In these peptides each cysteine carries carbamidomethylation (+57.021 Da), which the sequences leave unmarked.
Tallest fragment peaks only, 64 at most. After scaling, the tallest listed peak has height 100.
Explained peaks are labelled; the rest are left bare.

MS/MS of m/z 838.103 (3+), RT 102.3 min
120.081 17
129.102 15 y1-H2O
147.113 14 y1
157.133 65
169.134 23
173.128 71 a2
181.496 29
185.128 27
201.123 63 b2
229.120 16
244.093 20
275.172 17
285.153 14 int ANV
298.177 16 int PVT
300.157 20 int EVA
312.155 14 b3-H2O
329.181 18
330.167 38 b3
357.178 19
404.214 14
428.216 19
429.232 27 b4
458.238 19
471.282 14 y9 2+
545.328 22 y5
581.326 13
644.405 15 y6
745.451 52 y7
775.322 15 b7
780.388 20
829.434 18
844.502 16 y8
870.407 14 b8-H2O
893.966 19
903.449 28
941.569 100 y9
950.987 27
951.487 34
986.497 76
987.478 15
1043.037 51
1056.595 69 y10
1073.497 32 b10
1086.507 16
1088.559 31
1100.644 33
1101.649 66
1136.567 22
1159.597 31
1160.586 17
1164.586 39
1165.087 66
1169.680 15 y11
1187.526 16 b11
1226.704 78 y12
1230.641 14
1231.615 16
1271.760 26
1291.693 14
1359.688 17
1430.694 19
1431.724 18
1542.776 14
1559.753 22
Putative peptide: TVEVADCLNANVGIDPVTVVDLAK, probability 99%
PTMs: only the fixed ones; Chemical formula: C108H182N28O38S; Calculated mass: 2511.2891 Da; Intensity explained: 41%; Protein match: Myosin H (TGME49_243250, A0A125YQD4); Species: Toxoplasma gondii; Residues the ladder does not order: T1-V2, A5-C7, L8-A10, V20-A23

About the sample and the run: Sample from Toxoplasma gondii ME49. Recorded for this sample: strain: ME49; extract: in-gel tryptic digest. Enzyme: trypsin. The spectra were recorded on Orbitrap Eclipse.